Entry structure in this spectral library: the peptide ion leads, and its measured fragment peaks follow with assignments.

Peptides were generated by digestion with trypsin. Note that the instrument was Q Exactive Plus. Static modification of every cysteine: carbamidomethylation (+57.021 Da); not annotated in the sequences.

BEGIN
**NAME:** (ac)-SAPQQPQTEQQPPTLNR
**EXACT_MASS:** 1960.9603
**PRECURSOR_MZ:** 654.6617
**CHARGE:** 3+
146.092, 22
175.118, 24 <y(1)>
183.076, 71 <b(2)-H2O>
198.124, 28 <int(PQ-CO)>
216.098, 28
226.119, 266 <int(PQ)>
231.097, 27 <int(TE)>
239.113, 38
240.097, 79
243.145, 53 <y(4)-H2O 2+>
257.124, 62 <int(QQ)>
289.163, 29 <y(2)>
297.156, 21 <int(APQ)>
300.677, 63 <y(5) 2+>
309.156, 24 <int(PQT-H2O)>
327.166, 31 <int(PQT)>
331.667, 39
337.150, 44
349.203, 330 <y(6) 2+>
354.177, 366 <int(PQQ)>
359.155, 32 <int(QTE)>
396.188, 47
402.246, 26 <y(3)>
404.227, 25 <y(7)-H2O 2+>
425.214, 43 <int(APQQ)>
438.200, 27
456.209, 44 <int(PQTE)>
468.260, 34 <y(8)-H2O 2+>
468.748, 20 <y(8)-NH3 2+>
487.214, 32 <int(QTEQ)>
503.298, 32 <y(4)>
533.251, 38
541.298, 22
549.233, 26
554.258, 30 <b(5)>
566.259, 25
579.289, 68 <int(PQQPQ)>
584.265, 79 <int(PQTEQ)>
600.346, 236 <y(5)>
601.367, 40
662.325, 35
680.356, 60
695.308, 24
696.352, 20 <y(12)-NH3 2+>
697.399, 999 <y(6)>
704.865, 61 <y(12) 2+>
712.325, 106 <int(PQTEQQ)>
751.367, 22
759.884, 29 <y(13)-H2O 2+>
792.361, 22
808.432, 54 <y(7)-NH3>
809.375, 71
825.456, 82 <y(7)>
880.408, 33 <b(8)>
881.427, 26
919.449, 20
936.492, 48 <y(8)-NH3>
937.450, 37
953.522, 59 <y(8)>
954.508, 28
1065.506, 37
1183.601, 48 <y(10)>
1184.621, 35
1408.726, 44 <y(12)>
END
Confidence: 99%

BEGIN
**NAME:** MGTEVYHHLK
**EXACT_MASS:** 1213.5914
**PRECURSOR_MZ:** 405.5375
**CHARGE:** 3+
84.045, 59 <imm. E-H2O>
84.081, 220 <imm. K-NH3>
86.060, 39
86.097, 82 <imm. L/I>
87.056, 30
102.055, 135 <imm. E>
104.053, 999 <imm. M>
110.071, 232 <imm. H>
113.071, 62
116.053, 33
129.102, 207 <y(1)-H2O>
130.086, 134 <y(1)-NH3>
131.081, 110 <int(GT-CO)>
136.075, 137 <imm. Y>
141.065, 174 <int(GT-H2O)>
147.112, 174 <y(1)>
159.076, 140 <int(GT)>
161.074, 30 <a(2)>
187.107, 27
189.069, 63 <b(2)>
201.123, 46
203.102, 56 <int(TE-CO)>
223.155, 37 <int(HL-CO)>
231.097, 85 <int(TE)>
242.113, 41
251.149, 104 <int(HL)>
260.197, 107 <y(2)>
267.661, 33 <y(4) 2+>
269.160, 27
270.108, 207 <int(GTE-H2O)>
275.125, 71 <int(HH)>
288.118, 117 <int(GTE)>
349.192, 27 <y(5) 2+>
351.204, 35
369.176, 31
383.864, 39
387.186, 44 <int(GTEV)>
389.535, 100
397.254, 222 <y(3)>
398.726, 73 <y(6) 2+>
400.197, 25 <int(VYH)>
438.187, 76 <int(YHH)>
454.248, 89
463.246, 54 <y(7) 2+>
502.750, 29
513.282, 28
513.771, 87 <y(8) 2+>
524.270, 26
533.276, 179 <y(9)-H2O 2+>
534.316, 176 <y(4)>
537.254, 26 <int(VYHH)>
542.281, 236 <y(9) 2+>
551.269, 39 <int(YHHL)>
595.272, 42
650.339, 30
687.309, 34
697.376, 257 <y(5)>
710.298, 94
779.382, 32
796.449, 136 <y(6)>
824.369, 47
907.474, 27 <y(7)-H2O>
925.485, 69 <y(7)>
937.443, 40
END
Confidence: 99%

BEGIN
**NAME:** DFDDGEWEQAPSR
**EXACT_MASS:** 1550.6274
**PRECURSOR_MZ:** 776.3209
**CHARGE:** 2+
120.081, 187 <imm. F>
136.075, 21
159.091, 62 <imm. W>
175.086, 36
175.118, 112 <y(1)>
187.071, 53 <int(GE)>
199.144, 19
201.124, 19
217.096, 33
226.115, 20
228.134, 34
231.060, 27 <int(DD)>
235.107, 950 <a(2)>
262.150, 60 <y(2)>
263.078, 22
263.102, 316 <b(2)>
288.082, 26 <int(DDG)>
302.097, 80 <int(DGE)>
306.144, 23
311.182, 21
327.202, 161
342.174, 30 <y(3)-NH3>
359.203, 911 <y(3)>
360.119, 25 <b(3)-H2O>
373.150, 22 <int(GEW)>
378.128, 165 <b(3)>
399.115, 34
403.109, 25
417.126, 100 <int(DDGE)>
426.271, 144
430.240, 519 <y(4)>
475.142, 30 <b(4)-H2O>
488.174, 19 <int(DGEW)>
493.155, 84 <b(4)>
514.141, 26
525.336, 63
532.159, 59
540.289, 28 <y(5)-H2O>
541.272, 34 <y(5)-NH3>
550.176, 64 <b(5)>
558.297, 441 <y(5)>
564.194, 20
603.202, 26
633.214, 25
634.199, 19
661.210, 64 <b(6)-H2O>
669.331, 23 <y(6)-H2O>
679.216, 126 <b(6)>
687.341, 600 <y(6)>
732.242, 21
767.320, 23 <precursor-H2O 2+>
820.279, 23
855.418, 22
856.391, 30 <y(7)-NH3>
865.296, 35 <b(7)>
873.418, 999 <y(7)>
984.445, 29 <y(8)-H2O>
994.352, 24
1002.459, 150 <y(8)>
1041.474, 32 <y(9)-H2O>
1059.481, 356 <y(9)>
1174.509, 296 <y(10)>
1271.519, 63 <y(11)-H2O>
1289.538, 363 <y(11)>
END
Confidence: 99%

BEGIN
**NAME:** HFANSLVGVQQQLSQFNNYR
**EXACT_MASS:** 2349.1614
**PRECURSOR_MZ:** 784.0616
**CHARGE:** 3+
175.118, 142 <y(1)>
183.113, 38 <int(SL-H2O)>
201.123, 44 <int(SL)>
228.135, 42 <int(VQ)>
239.113, 119
240.097, 166
257.121, 247 <int(QQ)>
272.171, 99
285.133, 119 <b(2)>
285.159, 37
335.667, 37 <b(6) 2+>
338.180, 130 <y(2)>
368.156, 127
385.198, 41 <b(7) 2+>
413.713, 187 <b(8) 2+>
432.201, 137
436.725, 106
452.222, 98 <y(3)>
463.246, 50 <b(9) 2+>
470.217, 71 <b(4)>
539.237, 45 <b(5)-H2O>
557.245, 131 <b(5)>
566.263, 296 <y(4)>
604.250, 86
640.315, 39 <y(10)-H2O 2+>
640.814, 43 <y(10)-H2O 2+ isotope>
642.336, 91 <a(6)>
652.317, 138 <b(6)-H2O>
653.311, 102 <b(6)-NH3>
655.337, 91 <b(12) 2+>
670.328, 299 <b(6)>
704.339, 113 <y(11)-H2O 2+>
711.873, 37 <b(13) 2+>
713.335, 472 <y(5)>
741.389, 40
752.376, 129 <b(7)-NH3>
769.399, 458 <b(7)>
808.408, 40 <b(8)-H2O>
824.377, 44 <y(6)-NH3>
826.419, 512 <b(8)>
841.391, 268 <y(6)>
872.450, 101
897.484, 102
908.471, 37 <b(9)-NH3>
911.407, 89 <y(7)-NH3>
924.005, 38
925.489, 431 <b(9)>
928.425, 999 <y(7)>
987.459, 34
1024.482, 47 <y(8)-NH3>
1041.507, 471 <y(8)>
1053.548, 226 <b(10)>
1152.544, 52 <y(9)-NH3>
1169.566, 311 <y(9)>
1181.603, 108 <b(11)>
1280.601, 104 <y(10)-NH3>
1297.626, 225 <y(10)>
1299.623, 34
1309.668, 37 <b(12)>
1391.652, 34
1408.654, 53 <y(11)-NH3>
1409.684, 37
1425.690, 139 <y(11)>
1581.769, 42 <y(13)>
END
Confidence: 99%